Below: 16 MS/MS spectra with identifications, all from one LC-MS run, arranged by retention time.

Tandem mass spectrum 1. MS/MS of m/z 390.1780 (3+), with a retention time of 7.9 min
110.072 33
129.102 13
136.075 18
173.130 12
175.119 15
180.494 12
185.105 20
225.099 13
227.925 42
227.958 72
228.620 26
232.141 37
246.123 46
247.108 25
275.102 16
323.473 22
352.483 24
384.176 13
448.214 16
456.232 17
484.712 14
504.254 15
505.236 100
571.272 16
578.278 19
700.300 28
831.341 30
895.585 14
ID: LSHMEDSHGR, 99%
Theoretical neutral mass: 1167.5091 Da
Precursor mass error: +2.6 ppm
Explained intensity: 40%
Measured neutral mass: 1167.512 Da
Fragment assignments:
| m/z | ion |
|---|---|
| 232.14 | y2 |
| 110.07 | immonium H |
| 831.34 | y7 |
| 700.30 | y6 |
| 228.62 | y4^2+ |
| 352.48 | y9^3+ |
| 323.47 | y8^3+ |
| 185.11 | y3^2+ |
| 456.23 | y4 |
| 175.12 | y1 |
| 484.71 | y8^2+ |
| 384.18 | prec-H2O^3+ |
| 173.13 | a2 |

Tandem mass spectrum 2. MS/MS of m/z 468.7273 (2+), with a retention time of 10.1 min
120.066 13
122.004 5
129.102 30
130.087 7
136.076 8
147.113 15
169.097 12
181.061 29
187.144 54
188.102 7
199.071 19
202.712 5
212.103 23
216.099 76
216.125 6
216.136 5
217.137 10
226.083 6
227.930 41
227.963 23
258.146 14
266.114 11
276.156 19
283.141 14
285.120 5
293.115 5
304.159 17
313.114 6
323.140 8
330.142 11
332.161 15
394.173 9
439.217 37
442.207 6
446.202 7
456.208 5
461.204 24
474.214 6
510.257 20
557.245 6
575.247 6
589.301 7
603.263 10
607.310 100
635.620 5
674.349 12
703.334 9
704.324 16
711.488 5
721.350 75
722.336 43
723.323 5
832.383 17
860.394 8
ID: SQNPAYEK, 99%
Theoretical neutral mass: 935.4349 Da
Precursor mass error: +5.5 ppm
Explained intensity: 63%
Protein's organism: Heterocephalus glaber
Measured neutral mass: 935.440 Da
Fragment assignments:
| m/z | ion |
|---|---|
| 607.31 | y5 |
| 216.10 | b2 |
| 721.35 | y6 |
| 439.22 | y3 |
| 129.10 | y1-H2O |
| 461.20 | PAYE internal |
| 212.10 | NP internal |
| 510.26 | y4 |
| 276.16 | y2 |
| 199.07 | b2-NH3 |
| 832.38 | y7-NH3 |
| 304.16 | y5^2+ |
| 704.32 | y6-NH3 |
| 147.11 | y1 |
| 332.16 | PAY internal |
| 283.14 | NPA internal |
| 258.15 | y2-H2O |
| 169.10 | PA internal |
| 330.14 | b3 |
| 136.08 | immonium Y |
| 130.09 | y1-NH3 |
| 446.20 | NPAY internal |
| 589.30 | y5-H2O |
| 188.10 | a2 |
| 313.11 | b3-NH3 |
| 293.12 | YE internal |

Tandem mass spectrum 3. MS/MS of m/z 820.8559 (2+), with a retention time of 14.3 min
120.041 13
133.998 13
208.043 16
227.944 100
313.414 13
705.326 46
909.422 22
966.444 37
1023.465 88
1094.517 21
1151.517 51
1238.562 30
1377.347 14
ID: SGGGGSSGAGGGFGGGTGNSR, 90%
Theoretical neutral mass: 1639.6935 Da
Precursor mass error: +2.3 ppm
Explained intensity: 64%
Protein's organism: Heterocephalus glaber
Measured neutral mass: 1639.697 Da
Fragment assignments:
| m/z | ion |
|---|---|
| 1023.47 | y12 |
| 1151.52 | y14 |
| 705.33 | y8 |
| 966.44 | y11 |
| 1238.56 | y15 |
| 909.42 | y10 |
| 1094.52 | y13 |

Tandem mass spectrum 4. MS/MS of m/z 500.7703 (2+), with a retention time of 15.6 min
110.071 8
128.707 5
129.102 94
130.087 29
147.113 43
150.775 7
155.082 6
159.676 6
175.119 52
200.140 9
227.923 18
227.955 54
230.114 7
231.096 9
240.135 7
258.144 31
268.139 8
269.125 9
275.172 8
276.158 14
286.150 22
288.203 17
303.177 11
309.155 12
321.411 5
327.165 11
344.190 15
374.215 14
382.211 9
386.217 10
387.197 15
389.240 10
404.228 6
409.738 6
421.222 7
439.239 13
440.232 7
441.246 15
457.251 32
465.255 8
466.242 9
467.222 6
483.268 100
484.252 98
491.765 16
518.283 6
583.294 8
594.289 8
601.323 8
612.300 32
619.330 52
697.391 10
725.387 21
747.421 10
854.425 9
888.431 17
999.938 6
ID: [Gln->pyro-Glu]-QAAKTEIEK, 99%
Theoretical neutral mass: 999.5237 Da
Precursor mass error: +2.4 ppm
Explained intensity: 40%
Measured neutral mass: 999.526 Da
Fragment assignments:
| m/z | ion |
|---|---|
| 129.10 | y1-H2O |
| 619.33 | y5 |
| 147.11 | y1 |
| 612.30 | b6 |
| 258.14 | y2-H2O |
| 130.09 | y1-NH3 |
| 725.39 | b7 |
| 491.77 | prec-H2O^2+ |
| 276.16 | y2 |
| 374.22 | y6^2+ |
| 389.24 | y3 |
| 747.42 | y6 |
| 697.39 | a7 |
| 854.43 | b8 |
| 382.21 | b4 |
| 601.32 | y5-H2O |
| 594.29 | b6-H2O |
| 465.26 | b5-H2O |
| 518.28 | y4 |
| 409.74 | y7^2+ |
| 155.08 | a2 |

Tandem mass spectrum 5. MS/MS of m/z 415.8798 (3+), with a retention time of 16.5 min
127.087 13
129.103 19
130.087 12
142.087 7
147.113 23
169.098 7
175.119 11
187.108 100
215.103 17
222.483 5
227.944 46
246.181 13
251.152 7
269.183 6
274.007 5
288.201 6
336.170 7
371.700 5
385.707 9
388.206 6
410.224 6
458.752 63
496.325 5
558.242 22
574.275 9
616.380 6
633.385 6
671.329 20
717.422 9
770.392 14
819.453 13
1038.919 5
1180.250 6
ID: DVDPGEHHIVK, 99%
Theoretical neutral mass: 1244.6149 Da
Precursor mass error: +2.1 ppm
Explained intensity: 64%
Measured neutral mass: 1244.618 Da
Fragment assignments:
| m/z | ion |
|---|---|
| 187.11 | a2 |
| 458.75 | y8^2+ |
| 147.11 | y1 |
| 558.24 | PGEHH internal |
| 671.33 | PGEHHI internal |
| 129.10 | y1-H2O |
| 215.10 | b2 |
| 819.45 | y7 |
| 246.18 | y2 |
| 130.09 | y1-NH3 |
| 251.15 | HI internal |
| 633.39 | y5 |
| 410.22 | y7^2+ |
| 496.33 | y4 |

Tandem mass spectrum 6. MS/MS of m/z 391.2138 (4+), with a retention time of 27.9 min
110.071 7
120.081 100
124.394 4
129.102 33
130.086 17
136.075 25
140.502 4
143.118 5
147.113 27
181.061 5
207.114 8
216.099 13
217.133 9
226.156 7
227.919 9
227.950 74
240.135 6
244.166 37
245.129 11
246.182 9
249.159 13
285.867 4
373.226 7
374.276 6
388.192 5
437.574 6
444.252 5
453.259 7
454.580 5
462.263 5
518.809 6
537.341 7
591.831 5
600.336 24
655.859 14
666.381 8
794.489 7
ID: FSQYLEKEYKVK, 99%
Theoretical neutral mass: 1560.8188 Da
Precursor mass error: +4.7 ppm
Explained intensity: 58%
Measured neutral mass: 1560.826 Da
Fragment assignments:
| m/z | ion |
|---|---|
| 120.08 | immonium F |
| 129.10 | y1-H2O |
| 147.11 | y1 |
| 136.08 | immonium Y |
| 600.34 | y9^2+ |
| 130.09 | y1-NH3 |
| 655.86 | y10-NH3^2+ |
| 216.10 | SQ internal |
| 246.18 | y2 |
| 666.38 | y5 |
| 207.11 | a2 |
| 453.26 | y7-H2O^2+ |
| 537.34 | y4 |
| 518.81 | y8^2+ |
| 374.28 | y3 |
| 591.83 | y9-NH3^2+ |
| 462.26 | y7^2+ |

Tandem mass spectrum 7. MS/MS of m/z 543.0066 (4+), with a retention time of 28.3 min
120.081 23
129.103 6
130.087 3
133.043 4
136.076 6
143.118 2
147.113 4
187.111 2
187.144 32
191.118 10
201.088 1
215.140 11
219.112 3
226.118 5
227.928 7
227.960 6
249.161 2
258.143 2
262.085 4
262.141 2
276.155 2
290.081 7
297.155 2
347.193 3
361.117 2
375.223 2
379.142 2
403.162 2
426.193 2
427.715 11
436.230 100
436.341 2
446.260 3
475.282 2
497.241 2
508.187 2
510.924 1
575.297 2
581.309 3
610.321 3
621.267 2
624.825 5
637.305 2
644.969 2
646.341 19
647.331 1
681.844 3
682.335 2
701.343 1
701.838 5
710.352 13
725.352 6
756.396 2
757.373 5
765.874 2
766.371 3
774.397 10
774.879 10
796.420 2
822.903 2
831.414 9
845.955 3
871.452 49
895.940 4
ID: FAC[Carbamidomethyl]ELEGNSSRWQEKAEK, 99%
Theoretical neutral mass: 2167.9957 Da
Precursor mass error: +0.7 ppm
Explained intensity: 30%
Protein's organism: Heterocephalus glaber
Measured neutral mass: 2167.997 Da
Fragment assignments:
| m/z | ion |
|---|---|
| 120.08 | immonium F |
| 710.35 | y12^2+ |
| 191.12 | a2 |
| 774.88 | y13^2+ |
| 831.41 | y14^2+ |
| 129.10 | y1-H2O |
| 624.83 | y10^2+ |
| 701.84 | y12-NH3^2+ |
| 895.94 | y15^2+ |
| 147.11 | y1 |
| 133.04 | immonium C(cam) |
| 766.37 | y13-NH3^2+ |
| 347.19 | y3 |
| 681.84 | y11^2+ |
| 219.11 | b2 |
| 130.09 | y1-NH3 |
| 581.31 | y9^2+ |
| 508.19 | b4 |
| 276.16 | y2 |
| 379.14 | b3 |
| 361.12 | AC[Carbamidomethyl]E internal |
| 403.16 | C[Carbamidomethyl]EL internal |
| 258.14 | y2-H2O |
| 765.87 | y13-H2O^2+ |
| 621.27 | b5 |
| 822.90 | y14-NH3^2+ |
| 475.28 | y4 |
| 701.34 | y12-H2O^2+ |
Likely interfering peptide: TLPQAEALDK [z=2] - b2 215.14, y2 262.14, y3 375.22, y4 446.26, y6 646.34, y7 774.40, y8 871.45

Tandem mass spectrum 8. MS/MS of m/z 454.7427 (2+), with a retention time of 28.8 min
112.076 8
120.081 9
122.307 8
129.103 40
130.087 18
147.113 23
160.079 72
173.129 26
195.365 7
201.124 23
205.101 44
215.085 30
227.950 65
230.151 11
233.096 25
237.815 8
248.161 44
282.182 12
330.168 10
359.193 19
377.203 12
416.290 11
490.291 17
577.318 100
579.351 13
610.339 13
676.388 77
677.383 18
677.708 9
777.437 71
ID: MTVSLETK, 99%
Theoretical neutral mass: 907.4685 Da
Precursor mass error: +2.6 ppm
Explained intensity: 70%
Protein's organism: Heterocephalus glaber
Measured neutral mass: 907.471 Da
Fragment assignments:
| m/z | ion |
|---|---|
| 577.32 | y5 |
| 676.39 | y6 |
| 777.44 | y7 |
| 248.16 | y2 |
| 205.10 | a2 |
| 129.10 | y1-H2O |
| 215.09 | b2-H2O |
| 173.13 | TV-CO internal |
| 233.10 | b2 |
| 201.12 | TV internal |
| 147.11 | y1 |
| 359.19 | y3-H2O |
| 130.09 | y1-NH3 |
| 490.29 | y4 |
| 377.20 | y3 |
| 230.15 | y2-H2O |
| 330.17 | SLE internal |

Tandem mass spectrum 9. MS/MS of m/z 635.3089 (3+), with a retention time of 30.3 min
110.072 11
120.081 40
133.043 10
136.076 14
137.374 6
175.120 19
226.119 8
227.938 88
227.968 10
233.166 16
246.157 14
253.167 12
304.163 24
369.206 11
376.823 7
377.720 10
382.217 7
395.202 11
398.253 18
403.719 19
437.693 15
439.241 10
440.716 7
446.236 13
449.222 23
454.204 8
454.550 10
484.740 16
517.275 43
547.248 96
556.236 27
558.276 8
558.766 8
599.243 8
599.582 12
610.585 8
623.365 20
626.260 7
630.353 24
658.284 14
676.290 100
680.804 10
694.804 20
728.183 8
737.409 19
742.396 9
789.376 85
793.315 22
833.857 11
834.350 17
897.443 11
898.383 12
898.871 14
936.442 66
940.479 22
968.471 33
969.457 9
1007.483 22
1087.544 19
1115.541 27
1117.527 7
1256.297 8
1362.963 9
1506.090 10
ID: LRQPQNC[Carbamidomethyl]AFLEGGEER, 99%
Theoretical neutral mass: 1902.9006 Da
Precursor mass error: +2.2 ppm
Explained intensity: 56%
Measured neutral mass: 1902.905 Da
Fragment assignments:
| m/z | ion |
|---|---|
| 676.29 | y6 |
| 547.25 | y5 |
| 789.38 | y7 |
| 936.44 | y8 |
| 120.08 | immonium F |
| 968.47 | b8 |
| 1115.54 | b9 |
| 304.16 | y2 |
| 449.22 | b7^2+ |
| 1007.48 | y9 |
| 940.48 | a8 |
| 623.37 | b5 |
| 175.12 | y1 |
| 737.41 | b6 |
| 1087.54 | a9 |
| 398.25 | b3 |
| 484.74 | b8^2+ |
| 658.28 | y6-H2O |
| 253.17 | b2-NH3 |
| 897.44 | b7 |
| 369.21 | b6^2+ |
| 133.04 | immonium C(cam) |
| 226.12 | QP internal |
| 558.28 | b9^2+ |
| 440.72 | b7-NH3^2+ |

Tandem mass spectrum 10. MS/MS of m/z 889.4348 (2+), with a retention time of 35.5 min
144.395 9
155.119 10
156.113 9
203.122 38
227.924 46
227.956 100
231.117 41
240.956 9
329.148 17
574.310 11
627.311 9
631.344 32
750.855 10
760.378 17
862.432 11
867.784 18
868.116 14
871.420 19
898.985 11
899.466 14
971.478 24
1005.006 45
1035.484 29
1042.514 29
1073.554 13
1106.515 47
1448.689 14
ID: VMVDNLAM[Oxidation]QEGQEGIK, 90%
Theoretical neutral mass: 1776.8386 Da
Precursor mass error: +9.2 ppm
Explained intensity: 49%
Protein's organism: Heterocephalus glaber
Measured neutral mass: 1776.855 Da
Fragment assignments:
| m/z | ion |
|---|---|
| 1106.52 | y10 |
| 231.12 | b2 |
| 203.12 | a2 |
| 631.34 | y6 |
| 1042.51 | y10-CH4SO |
| 1035.48 | y9 |
| 971.48 | y9-CH4SO |
| 871.42 | y8-NH3 |
| 329.15 | VDN internal |
| 760.38 | y7 |
| 1448.69 | y13 |
| 574.31 | y5 |

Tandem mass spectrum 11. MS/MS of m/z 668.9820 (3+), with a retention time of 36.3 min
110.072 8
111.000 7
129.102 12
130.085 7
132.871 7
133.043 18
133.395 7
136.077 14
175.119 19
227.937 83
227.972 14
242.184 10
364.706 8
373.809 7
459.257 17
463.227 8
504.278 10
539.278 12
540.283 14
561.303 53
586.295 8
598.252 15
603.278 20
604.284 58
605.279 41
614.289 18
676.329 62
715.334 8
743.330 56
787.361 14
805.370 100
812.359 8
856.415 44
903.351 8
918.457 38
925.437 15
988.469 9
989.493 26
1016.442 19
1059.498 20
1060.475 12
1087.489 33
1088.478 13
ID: AREQEELC[Carbamidomethyl]ALEDGTVER, 99%
Theoretical neutral mass: 2003.9218 Da
Precursor mass error: +1.2 ppm
Explained intensity: 54%
Protein's organism: Heterocephalus glaber
Measured neutral mass: 2003.924 Da
Fragment assignments:
| m/z | ion |
|---|---|
| 805.37 | y7 |
| 676.33 | y6 |
| 743.33 | b6 |
| 561.30 | y5 |
| 856.42 | b7 |
| 918.46 | y8 |
| 1087.49 | b9 |
| 989.49 | y9 |
| 175.12 | y1 |
| 1016.44 | b8 |
| 133.04 | immonium C(cam) |
| 614.29 | b5 |
| 787.36 | y7-H2O |
| 504.28 | y4 |
| 586.30 | a5 |
| 715.33 | a6 |

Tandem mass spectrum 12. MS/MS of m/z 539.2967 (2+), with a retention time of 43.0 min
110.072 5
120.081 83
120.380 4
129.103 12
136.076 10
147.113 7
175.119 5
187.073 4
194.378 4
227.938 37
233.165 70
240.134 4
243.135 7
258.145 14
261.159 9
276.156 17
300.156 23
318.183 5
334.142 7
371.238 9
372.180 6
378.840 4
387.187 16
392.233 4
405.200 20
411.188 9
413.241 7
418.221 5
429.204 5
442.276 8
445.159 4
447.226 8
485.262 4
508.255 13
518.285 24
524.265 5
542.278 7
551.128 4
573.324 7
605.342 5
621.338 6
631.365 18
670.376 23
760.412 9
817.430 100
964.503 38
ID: LFGEILEEK, 99%
Theoretical neutral mass: 1076.5754 Da
Precursor mass error: +3.2 ppm
Explained intensity: 73%
Protein's organism: Heterocephalus glaber
Measured neutral mass: 1076.579 Da
Fragment assignments:
| m/z | ion |
|---|---|
| 817.43 | y7 |
| 120.08 | immonium F |
| 233.17 | a2 |
| 964.50 | y8 |
| 518.29 | y4 |
| 300.16 | GEI internal |
| 405.20 | y3 |
| 631.37 | y5 |
| 276.16 | y2 |
| 387.19 | y3-H2O |
| 258.15 | y2-H2O |
| 129.10 | y1-H2O |
| 261.16 | b2 |
| 760.41 | y6 |
| 447.23 | b4 |
| 243.14 | EI internal |
| 413.24 | GEIL internal |
| 334.14 | FGE internal |
| 147.11 | y1 |
| 372.18 | LEE internal |
| 318.18 | b3 |
| 187.07 | GE internal |
| 485.26 | EILE internal |
Likely interfering peptide: HEQILVLDPPTDLK [z=3] - b4 508.26, y5 573.32, b5 621.34, y6 670.38

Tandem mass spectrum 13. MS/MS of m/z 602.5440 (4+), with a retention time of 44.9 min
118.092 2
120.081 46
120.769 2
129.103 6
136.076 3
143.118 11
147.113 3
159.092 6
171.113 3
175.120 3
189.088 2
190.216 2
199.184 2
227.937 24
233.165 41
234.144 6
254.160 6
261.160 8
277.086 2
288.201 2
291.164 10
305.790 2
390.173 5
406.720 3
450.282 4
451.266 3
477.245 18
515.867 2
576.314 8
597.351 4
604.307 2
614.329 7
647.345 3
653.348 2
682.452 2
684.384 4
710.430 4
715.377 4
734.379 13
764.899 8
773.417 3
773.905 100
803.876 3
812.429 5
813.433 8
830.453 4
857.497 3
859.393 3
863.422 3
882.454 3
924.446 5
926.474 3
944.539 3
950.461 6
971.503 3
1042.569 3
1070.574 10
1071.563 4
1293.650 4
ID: GLM[Oxidation]ELLQFDHGHSNPTYYIR, 99%
Theoretical neutral mass: 2406.1427 Da
Precursor mass error: +1.8 ppm
Explained intensity: 24%
Measured neutral mass: 2406.147 Da
Fragment assignments:
| m/z | ion |
|---|---|
| 120.08 | immonium F |
| 143.12 | a2 |
| 614.33 | y4 |
| 390.17 | LM[Oxidation]E internal |
| 812.43 | y6 |
| 924.45 | y15^2+ |
| 715.38 | y5 |
| 451.27 | y3 |
| 926.47 | y7 |
| 803.88 | y13^2+ |
| 859.39 | y14-NH3^2+ |
| 136.08 | immonium Y |
| 175.12 | y1 |
| 171.11 | b2 |
| 406.72 | y6^2+ |
| 604.31 | y10^2+ |
| 288.20 | y2 |

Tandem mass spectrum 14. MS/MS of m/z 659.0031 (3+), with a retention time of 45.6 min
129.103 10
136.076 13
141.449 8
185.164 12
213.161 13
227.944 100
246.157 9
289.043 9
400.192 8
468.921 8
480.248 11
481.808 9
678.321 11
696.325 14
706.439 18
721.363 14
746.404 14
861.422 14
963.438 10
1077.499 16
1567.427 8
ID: VLSYAPGPLDTDMQQLAR, 90%
Theoretical neutral mass: 1973.9881 Da
Precursor mass error: -0.3 ppm
Explained intensity: 35%
Measured neutral mass: 1973.987 Da
Fragment assignments:
| m/z | ion |
|---|---|
| 1077.50 | y9 |
| 861.42 | y7 |
| 746.40 | y6 |
| 721.36 | y13^2+ |
| 136.08 | immonium Y |
| 213.16 | b2 |
| 185.16 | a2 |
| 480.25 | PGPLD internal |
| 246.16 | y2 |

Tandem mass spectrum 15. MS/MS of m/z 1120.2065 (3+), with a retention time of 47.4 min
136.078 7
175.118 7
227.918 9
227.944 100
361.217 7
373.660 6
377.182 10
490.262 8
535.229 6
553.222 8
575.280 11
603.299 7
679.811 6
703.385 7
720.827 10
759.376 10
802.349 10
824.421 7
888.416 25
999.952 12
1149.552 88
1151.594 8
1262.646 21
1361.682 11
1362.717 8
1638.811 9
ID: AM[Oxidation]REVGVEPDQETYVNYVLPSFDNVESVR, 90%
Theoretical neutral mass: 3357.5823 Da
Precursor mass error: +4.6 ppm
Explained intensity: 61%
Measured neutral mass: 3357.598 Da
Fragment assignments:
| m/z | ion |
|---|---|
| 1149.55 | y10 |
| 888.42 | b8 |
| 1262.65 | y11 |
| 575.28 | y10^2+ |
| 1361.68 | y12 |
| 759.38 | b7 |
| 802.35 | b14-H2O^2+ |
| 377.18 | YVN internal |
| 720.83 | b13-H2O^2+ |
| 1638.81 | y14 |
| 490.26 | y4 |
| 361.22 | y3 |
| 824.42 | b8-CH4SO |
| 136.08 | immonium Y |
| 603.30 | b5 |
| 175.12 | y1 |
| 703.39 | y6 |

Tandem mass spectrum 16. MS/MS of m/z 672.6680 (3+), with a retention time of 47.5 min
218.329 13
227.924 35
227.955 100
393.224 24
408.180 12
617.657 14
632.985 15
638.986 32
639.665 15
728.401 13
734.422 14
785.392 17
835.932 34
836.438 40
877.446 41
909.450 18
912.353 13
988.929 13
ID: TPM[Oxidation]TSQRTFESLLDFAR, 90%
Theoretical neutral mass: 2014.9782 Da
Precursor mass error: +2.0 ppm
Explained intensity: 44%
Measured neutral mass: 2014.982 Da
Fragment assignments:
| m/z | ion |
|---|---|
| 877.45 | y15-CH4SO^2+ |
| 836.44 | y14^2+ iso1 |
| 835.93 | y14^2+ |
| 638.99 | y16^3+ |
| 393.22 | y3 |
| 909.45 | y15^2+ |
| 734.42 | y6 |

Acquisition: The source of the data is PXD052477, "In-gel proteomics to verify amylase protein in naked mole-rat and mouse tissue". Species listed for the study: Mus musculus and Heterocephalus glaber. Experimental condition: extract: in-gel tryptic digest. Digestion: trypsin. Mass spectrometer Orbitrap Exploris 480, fragmentation HCD.